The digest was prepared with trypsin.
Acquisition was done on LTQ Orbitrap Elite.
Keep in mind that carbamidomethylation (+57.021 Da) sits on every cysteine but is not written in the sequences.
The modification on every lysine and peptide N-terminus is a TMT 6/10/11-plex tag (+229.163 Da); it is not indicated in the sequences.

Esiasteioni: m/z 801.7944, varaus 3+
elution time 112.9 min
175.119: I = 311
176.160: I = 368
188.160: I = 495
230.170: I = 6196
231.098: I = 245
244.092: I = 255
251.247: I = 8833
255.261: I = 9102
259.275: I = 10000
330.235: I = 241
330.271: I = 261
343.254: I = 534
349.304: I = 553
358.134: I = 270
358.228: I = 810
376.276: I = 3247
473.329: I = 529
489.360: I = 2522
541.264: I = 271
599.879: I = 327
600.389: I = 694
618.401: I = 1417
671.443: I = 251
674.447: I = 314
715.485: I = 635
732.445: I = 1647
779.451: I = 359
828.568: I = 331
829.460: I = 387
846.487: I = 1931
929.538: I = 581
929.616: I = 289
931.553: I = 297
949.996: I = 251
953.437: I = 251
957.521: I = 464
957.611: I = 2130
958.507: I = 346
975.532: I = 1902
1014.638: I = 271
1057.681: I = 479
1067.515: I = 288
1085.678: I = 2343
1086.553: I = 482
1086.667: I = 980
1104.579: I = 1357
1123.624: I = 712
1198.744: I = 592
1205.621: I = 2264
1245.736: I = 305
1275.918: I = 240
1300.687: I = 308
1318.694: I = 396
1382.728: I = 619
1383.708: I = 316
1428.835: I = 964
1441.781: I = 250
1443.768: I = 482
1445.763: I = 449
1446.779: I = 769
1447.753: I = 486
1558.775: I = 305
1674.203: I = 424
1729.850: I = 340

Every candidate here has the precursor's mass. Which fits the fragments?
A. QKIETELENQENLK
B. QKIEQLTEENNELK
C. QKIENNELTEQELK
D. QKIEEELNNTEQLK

QKIEQLTEENNELK (B). Matching the b and y ions to the spectrum gives 8 for A, 18 for B, 9 for C and 9 for D.

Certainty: 0.99
Peak identities:
230.17 cleaved tag
330.24 a1+
358.13 internal ENN
358.23 b1+
376.28 y1+
489.36 y2+
599.88 b6++
600.39 y3-H2O+
618.40 y3+
715.49 b2+
732.45 y4+
779.45 b9++
828.57 b3+
829.46 y5-NH3+
846.49 y5+
929.62 a4+
957.52 y6-H2O+
957.61 b4+
958.51 y6-NH3+
975.53 y6+
1057.68 a5+
1085.68 b5+
1086.55 y7-H2O+
1104.58 y7+
1198.74 b6+
1205.62 y8+
1300.69 y9-H2O+
1318.69 y9+
1428.84 b8+
1558.78 y11-NH3+